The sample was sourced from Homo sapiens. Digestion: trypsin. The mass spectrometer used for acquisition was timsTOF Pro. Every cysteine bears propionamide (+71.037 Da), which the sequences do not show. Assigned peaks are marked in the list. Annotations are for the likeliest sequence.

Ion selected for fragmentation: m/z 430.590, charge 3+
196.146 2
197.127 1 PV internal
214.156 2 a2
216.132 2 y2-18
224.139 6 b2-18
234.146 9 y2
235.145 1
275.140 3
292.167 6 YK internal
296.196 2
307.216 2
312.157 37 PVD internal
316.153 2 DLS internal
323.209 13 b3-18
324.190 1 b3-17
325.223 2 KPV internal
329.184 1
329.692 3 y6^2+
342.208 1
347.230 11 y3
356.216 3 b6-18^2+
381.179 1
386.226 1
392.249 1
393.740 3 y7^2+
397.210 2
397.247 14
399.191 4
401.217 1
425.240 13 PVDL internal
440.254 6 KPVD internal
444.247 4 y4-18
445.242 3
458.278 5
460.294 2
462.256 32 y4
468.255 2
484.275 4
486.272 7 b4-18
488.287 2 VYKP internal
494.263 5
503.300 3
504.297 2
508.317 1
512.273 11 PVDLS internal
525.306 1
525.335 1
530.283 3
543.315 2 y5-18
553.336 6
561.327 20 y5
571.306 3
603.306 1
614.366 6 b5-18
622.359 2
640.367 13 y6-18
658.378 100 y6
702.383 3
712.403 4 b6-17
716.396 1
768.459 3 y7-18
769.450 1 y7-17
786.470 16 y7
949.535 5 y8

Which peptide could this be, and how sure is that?
QIVYKPVDLSK (confidence 0.99)